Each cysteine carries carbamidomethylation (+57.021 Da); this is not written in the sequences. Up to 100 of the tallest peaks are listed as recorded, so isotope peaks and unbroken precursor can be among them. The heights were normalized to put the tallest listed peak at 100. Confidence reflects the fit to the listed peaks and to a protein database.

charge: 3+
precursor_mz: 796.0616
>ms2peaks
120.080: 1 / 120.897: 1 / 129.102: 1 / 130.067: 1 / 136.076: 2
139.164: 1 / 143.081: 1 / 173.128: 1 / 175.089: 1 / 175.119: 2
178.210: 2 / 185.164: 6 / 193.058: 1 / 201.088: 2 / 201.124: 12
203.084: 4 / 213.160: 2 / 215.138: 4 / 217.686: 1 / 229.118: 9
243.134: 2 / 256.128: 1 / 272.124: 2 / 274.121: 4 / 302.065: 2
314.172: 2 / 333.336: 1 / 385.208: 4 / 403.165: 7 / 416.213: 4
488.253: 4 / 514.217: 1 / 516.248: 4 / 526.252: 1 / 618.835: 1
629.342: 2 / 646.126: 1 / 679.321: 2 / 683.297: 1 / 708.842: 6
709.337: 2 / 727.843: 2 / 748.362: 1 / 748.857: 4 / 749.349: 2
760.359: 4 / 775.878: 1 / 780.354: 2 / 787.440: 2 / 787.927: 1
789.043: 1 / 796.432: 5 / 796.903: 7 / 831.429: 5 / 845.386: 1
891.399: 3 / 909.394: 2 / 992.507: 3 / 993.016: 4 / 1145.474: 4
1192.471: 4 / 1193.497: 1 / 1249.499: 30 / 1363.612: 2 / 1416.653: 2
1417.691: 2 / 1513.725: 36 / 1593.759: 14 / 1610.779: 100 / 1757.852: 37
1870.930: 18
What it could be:
1) MAAEILFPPPSANTDEEIRER | 0.99
PTMs: none
Calculated monoisotopic mass: 2385.1635 Da
Precursor mass error: -0.2 ppm
Bonds covered: 10 of 20
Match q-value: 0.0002
Order taken from the database: M1-A2, P10-D15, E16-E20
Ion assignments:
- y(14), 1610.779
- y(15), 1757.852
- y(13), 1513.725
- y(16), 1870.930
- y(14)-NH3, 1593.759
- b(4), 403.165
- y(12)(2+), 708.842
- y(6), 831.429
- y(6)(2+), 416.213
- b(2), 203.084
- y(17)(2+) 13C, 993.016
- int AAEI, 385.208
- b(3), 274.121
- b(5), 516.248
- y(13)-NH3(2+), 748.857
- int EI-CO, 215.138
- a(5), 488.253
- y(17)(2+), 992.507
- int AEI, 314.172
- y(1), 175.119
- int AAE, 272.124
- y(12)(2+) 13C, 709.337
- int EI, 243.134
- int AE, 201.088
- b(6), 629.342
- y(12), 1416.653
- y(13)-H2O(2+), 748.362
- int PSA, 256.128
- int AA, 143.081
- a(2), 175.089
- imm(F), 120.080

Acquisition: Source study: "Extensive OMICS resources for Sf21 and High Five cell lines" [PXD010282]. The study covers Spodoptera frugiperda and Trichoplusia ni. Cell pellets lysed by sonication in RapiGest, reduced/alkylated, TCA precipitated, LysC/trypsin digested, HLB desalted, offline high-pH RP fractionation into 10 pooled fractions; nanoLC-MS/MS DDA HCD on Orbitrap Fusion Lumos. Sample conditions: strain: High Five; material: cells; extract: tryptic peptides, high pH reversed-phase prefractionated; method: MaxQuant Andromeda peak list, HCD FTMS. Digested with trypsin. Fragment peaks have been charge-reduced to 1+ wherever their charge could be determined.